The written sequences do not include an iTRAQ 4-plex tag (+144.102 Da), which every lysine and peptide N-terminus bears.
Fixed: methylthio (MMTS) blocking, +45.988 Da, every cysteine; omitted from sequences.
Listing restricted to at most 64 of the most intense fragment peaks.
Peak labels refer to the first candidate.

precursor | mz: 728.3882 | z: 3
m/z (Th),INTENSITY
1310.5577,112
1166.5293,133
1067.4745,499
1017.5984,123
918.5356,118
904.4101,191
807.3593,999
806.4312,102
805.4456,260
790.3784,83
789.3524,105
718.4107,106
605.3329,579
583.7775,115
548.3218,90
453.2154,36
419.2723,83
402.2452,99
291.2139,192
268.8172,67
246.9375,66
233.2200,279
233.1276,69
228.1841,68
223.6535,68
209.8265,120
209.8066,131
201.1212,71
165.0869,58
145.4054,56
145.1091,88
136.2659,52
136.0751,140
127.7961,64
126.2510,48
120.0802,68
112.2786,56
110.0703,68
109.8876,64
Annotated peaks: 291.21 (y1 +K), 419.27 (y2 +Q), 548.32 (y3 +E), 605.33 (y4 +G), 718.41 (y5 +L), 805.45 (y6 +S), 918.54 (y7 +L), 1017.60 (y8 +V), 807.36 (b6), 904.41 (b7 +P), 1067.47 (b8 +Y), 1166.53 (b9 +V), 402.25 (y2-NH3), 789.35 (b6-H2O), 201.12 (internal LS), 136.08 (Y immonium), 145.11 (whole tag)
Proposed peptides:
1) DMLTSDPYVVLSLGEQK [99%]
Formula: C91[13C]6H159N21[15N]2O31S | Calculated monoisotopic mass: 2182.1435 Da | Precursor mass error: -0.3 ppm | Share of listed intensity explained: 68%

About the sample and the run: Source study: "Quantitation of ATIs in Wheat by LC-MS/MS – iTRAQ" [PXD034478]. The study covers Triticum aestivum and Triticum turgidum subsp. durum. Flour extracted with 50% 1-propanol/Tris/DTT (total extractable protein), acetone precipitation, trypsin digestion, iTRAQ 4-plex labelling, high-pH RP fractionation into 12 fractions, nanoLC on PepMap C18 with Q Exactive HF DDA. Experimental condition: material: wholemeal flour (grain); extract: total extractable protein (50% 1-propanol, Tris-HCl, DTT), tryptic peptides; itraq mix: control cultivar (114, 116) and ATI-silenced line (115, 117). Proteins were proteolysed with trypsin. Data acquired on Q Exactive HF.